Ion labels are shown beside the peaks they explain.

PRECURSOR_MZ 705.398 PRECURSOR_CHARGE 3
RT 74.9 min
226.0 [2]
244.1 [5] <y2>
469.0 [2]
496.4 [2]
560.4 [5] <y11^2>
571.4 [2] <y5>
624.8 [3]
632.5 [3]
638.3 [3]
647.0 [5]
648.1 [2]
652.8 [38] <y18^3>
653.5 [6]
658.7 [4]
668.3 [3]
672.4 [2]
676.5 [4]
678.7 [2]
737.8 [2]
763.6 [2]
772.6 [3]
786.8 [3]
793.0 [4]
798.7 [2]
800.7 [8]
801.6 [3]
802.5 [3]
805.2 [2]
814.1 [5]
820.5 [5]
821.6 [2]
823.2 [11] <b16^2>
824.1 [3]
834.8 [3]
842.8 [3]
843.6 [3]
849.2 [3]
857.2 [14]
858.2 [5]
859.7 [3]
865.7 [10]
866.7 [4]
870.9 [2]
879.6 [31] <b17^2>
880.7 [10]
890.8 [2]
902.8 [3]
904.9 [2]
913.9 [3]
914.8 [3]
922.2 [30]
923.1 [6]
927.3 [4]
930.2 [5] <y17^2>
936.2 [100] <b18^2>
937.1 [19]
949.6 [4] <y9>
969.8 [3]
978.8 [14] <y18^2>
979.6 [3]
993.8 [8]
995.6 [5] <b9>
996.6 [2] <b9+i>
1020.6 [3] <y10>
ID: SAPVLRLEEVAEGAVTILPK, carrying a sodium ion in place of a proton (+21.982 Da) at an undetermined site (prob. 90%)

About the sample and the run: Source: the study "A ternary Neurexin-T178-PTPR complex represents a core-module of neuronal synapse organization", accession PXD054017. Species listed for the study: Mus musculus and Rattus norvegicus. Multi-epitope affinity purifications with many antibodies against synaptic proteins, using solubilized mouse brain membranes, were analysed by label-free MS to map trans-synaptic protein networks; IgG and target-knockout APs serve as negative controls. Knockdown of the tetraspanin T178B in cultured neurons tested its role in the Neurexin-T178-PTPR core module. Conditions of this sample: material: brain membrane fraction; treatment: affinity purification with anti-GRM4; method: Orbitrap Elite, CID top10. Enzyme: trypsin. Tandem mass spectra were obtained by CID. Low-resolution MS/MS; allow 0.5 m/z on fragment masses.